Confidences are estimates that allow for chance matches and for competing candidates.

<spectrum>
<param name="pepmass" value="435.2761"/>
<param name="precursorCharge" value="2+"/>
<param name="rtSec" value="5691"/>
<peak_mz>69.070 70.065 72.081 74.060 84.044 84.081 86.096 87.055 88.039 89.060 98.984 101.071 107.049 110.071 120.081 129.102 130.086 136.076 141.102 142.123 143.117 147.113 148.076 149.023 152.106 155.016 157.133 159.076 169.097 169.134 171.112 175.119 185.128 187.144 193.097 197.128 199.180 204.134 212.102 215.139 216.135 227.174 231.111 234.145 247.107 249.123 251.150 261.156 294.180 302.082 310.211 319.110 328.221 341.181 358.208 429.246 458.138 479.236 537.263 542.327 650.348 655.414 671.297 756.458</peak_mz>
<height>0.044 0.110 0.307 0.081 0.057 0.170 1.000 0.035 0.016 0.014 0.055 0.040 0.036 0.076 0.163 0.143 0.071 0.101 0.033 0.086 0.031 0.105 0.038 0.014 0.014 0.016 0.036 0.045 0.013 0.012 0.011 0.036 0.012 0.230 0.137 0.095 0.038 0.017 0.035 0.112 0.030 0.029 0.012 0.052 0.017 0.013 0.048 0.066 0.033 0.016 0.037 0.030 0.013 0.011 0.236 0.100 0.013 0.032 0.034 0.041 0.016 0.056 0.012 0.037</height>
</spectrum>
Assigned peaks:
  147.113 y1
  261.156 y2
  358.208 y3
  429.246 y4
  542.327 y5
  655.414 y6
  756.458 y7
  215.139 b2
  328.221 b3
  129.102 y1-H2O
  130.086 y1-NH3
  341.181 y3-NH3
  197.128 b2-H2O
  310.211 b3-H2O
  187.144 a2
  141.102 internal AP-CO
  157.133 internal LA-CO
  169.097 internal AP
  185.128 internal LA
  199.180 internal LL-CO
  212.102 internal PN
  227.174 internal LL
  70.065 Imm-P
  74.060 Imm-T
  84.081 Imm-K-NH3
  86.096 Imm-L/I
  87.055 Imm-N
Interpretation: ITLLAPNK 65%; alternatively ITILAPNK 35%
Measured neutral mass: 868.538 Da

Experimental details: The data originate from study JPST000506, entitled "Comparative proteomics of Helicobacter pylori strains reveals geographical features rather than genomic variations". Conditions of this sample: organism: Helicobacter pylori. Protease: trypsin.